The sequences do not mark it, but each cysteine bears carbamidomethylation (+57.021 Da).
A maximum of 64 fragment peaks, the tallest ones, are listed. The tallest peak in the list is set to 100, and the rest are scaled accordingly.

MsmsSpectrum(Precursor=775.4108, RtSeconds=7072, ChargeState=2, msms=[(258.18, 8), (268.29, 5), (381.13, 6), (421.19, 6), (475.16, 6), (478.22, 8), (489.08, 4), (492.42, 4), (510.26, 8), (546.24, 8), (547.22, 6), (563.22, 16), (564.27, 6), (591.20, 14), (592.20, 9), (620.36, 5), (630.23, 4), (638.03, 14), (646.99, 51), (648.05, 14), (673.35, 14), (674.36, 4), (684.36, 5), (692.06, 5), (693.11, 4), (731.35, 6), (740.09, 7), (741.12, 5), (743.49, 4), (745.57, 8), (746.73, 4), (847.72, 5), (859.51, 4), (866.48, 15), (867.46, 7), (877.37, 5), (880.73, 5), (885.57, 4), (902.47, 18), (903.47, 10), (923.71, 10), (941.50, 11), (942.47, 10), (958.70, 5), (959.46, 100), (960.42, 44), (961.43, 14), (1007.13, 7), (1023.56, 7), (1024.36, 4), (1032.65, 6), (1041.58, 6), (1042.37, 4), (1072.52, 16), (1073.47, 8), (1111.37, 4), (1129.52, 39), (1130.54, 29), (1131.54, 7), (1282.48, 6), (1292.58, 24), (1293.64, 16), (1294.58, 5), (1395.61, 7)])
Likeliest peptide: AWYGLGQTYEILK(+8.01)
Probability: 99%
Calculated monoisotopic mass: 1548.8068 Da
Error: +0.2 ppm
Share of listed intensity explained: 66%
From protein: Cell division cycle protein 23 homolog (CDC23, Q9UJX2)
Organism: Homo sapiens
Residues whose order the peaks leave open: A1-W2, Q7-T8
What each peak is: 258.18 -> b2; 381.13 -> y3; 421.19 -> b3; 478.22 -> b4; 510.26 -> y4; 563.22 -> a5; 591.20 -> b5; 630.23 -> b6-H2O; 638.03 -> y11-H2O++; 646.99 -> y11++; 673.35 -> y5; 674.36 -> y5 isotope; 877.37 -> b8; 902.47 -> y7; 903.47 -> y7 isotope; 941.50 -> y8-H2O; 959.46 -> y8; 960.42 -> y8 isotope; 1072.52 -> y9; 1073.47 -> y9 isotope; 1129.52 -> y10; 1130.54 -> y10 isotope; 1282.48 -> b11; 1292.58 -> y11; 1293.64 -> y11 isotope; 1395.61 -> b12

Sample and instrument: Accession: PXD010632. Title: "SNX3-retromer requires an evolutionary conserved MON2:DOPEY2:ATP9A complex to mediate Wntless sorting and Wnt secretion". The sample comes from Homo sapiens. The sample: strain: RPE-1; material: cell lysate; extract: GFP nanotrap immunoprecipitation; silac channels: GFP (light), GFP-SNX3 (medium), GFP-SNX12 (heavy). Protease used: trypsin. The spectra come from LTQ Orbitrap Velos, and fragmentation was by CID. MS2 resolution: low (0.5 m/z tolerance).